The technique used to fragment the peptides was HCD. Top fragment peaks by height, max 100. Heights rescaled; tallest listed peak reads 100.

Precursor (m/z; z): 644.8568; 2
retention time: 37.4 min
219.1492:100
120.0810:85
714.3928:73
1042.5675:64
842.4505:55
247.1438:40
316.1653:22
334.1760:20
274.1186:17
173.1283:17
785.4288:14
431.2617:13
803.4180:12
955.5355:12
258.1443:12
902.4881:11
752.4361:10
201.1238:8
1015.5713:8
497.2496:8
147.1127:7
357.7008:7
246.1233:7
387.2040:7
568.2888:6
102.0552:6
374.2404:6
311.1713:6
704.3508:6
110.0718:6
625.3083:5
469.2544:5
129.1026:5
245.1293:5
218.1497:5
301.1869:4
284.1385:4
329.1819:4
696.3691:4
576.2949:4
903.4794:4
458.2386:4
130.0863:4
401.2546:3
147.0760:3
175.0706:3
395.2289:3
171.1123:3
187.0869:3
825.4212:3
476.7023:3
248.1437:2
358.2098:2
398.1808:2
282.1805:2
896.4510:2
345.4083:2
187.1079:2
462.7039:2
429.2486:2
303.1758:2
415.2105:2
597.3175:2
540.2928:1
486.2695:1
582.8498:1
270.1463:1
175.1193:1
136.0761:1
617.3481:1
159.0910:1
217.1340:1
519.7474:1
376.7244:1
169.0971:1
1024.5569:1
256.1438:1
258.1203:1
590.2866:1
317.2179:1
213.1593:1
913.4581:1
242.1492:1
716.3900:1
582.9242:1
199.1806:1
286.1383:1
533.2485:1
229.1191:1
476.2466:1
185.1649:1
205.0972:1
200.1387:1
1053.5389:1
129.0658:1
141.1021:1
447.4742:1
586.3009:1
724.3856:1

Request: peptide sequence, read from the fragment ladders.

Since the precursor at m/z 644.8568 has charge 2+, its neutral mass is 1287.699 Da.

The y series goes from the C-terminus, and its starting value is water plus a proton (19.018):
y1 147.1127: +128.0949 = K
y2 218.1497: +71.0370 = A
y3 317.2179: +99.0682 = V
y4 374.2404: +57.0225 = G
y5 431.2617: +57.0213 = G
y7 714.3928: +283.1311 = possibly P + W (order not shown)
y8 785.4288: +71.0360 = A
y9 842.4505: +57.0217 = G
y10 955.5355: +113.0850 = L/I
y11 1042.5675: +87.0320 = S
From the last y ion up to MH+: 246.14 = possibly F + V (order not shown)

b ladder from the N-terminus, baseline proton = 1.007:
b2 247.1438: +246.1365 = possibly F + V (order not shown)
b3 334.1760: +87.0322 = S

Reading, N- to C-terminus: <246.1365>SLGA<283.1311>GGVAK (unresolved stretches are given as masses). L stands for leucine or isoleucine, which have the same mass.

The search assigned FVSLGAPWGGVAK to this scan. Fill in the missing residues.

246.1365: FV, 246.137 by calculation
283.1311: PW, 283.132 by calculation
Whole peptide: calculated 1287.698 Da, measured 1287.699.

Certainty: secure, 99%
Peak assignments:
120.0810 immonium F
129.0658 int GA
129.1026 y1-H2O
130.0863 y1-NH3
141.1021 int AP-CO
147.1127 y1
159.0910 immonium W
169.0971 int AP
171.1123 int LG
187.1079 int VS
200.1387 y2-H2O
201.1238 y2-NH3
218.1497 y2
219.1492 a2
242.1492 int LGA
247.1438 b2
256.1438 int PW-CO
258.1443 int SLG
284.1385 int PW
316.1653 b3-H2O
317.2179 y3
329.1819 int SLGA
334.1760 b3
357.7008 y7++
374.2404 y4
398.1808 int PWGG
429.2486 b4-H2O
431.2617 y5
486.2695 b5-H2O
497.2496 int PWGGV
568.2888 int PWGGVA
714.3928 y7
785.4288 y8
825.4212 y9-NH3
842.4505 y9
955.5355 y10
1024.5569 y11-H2O
1042.5675 y11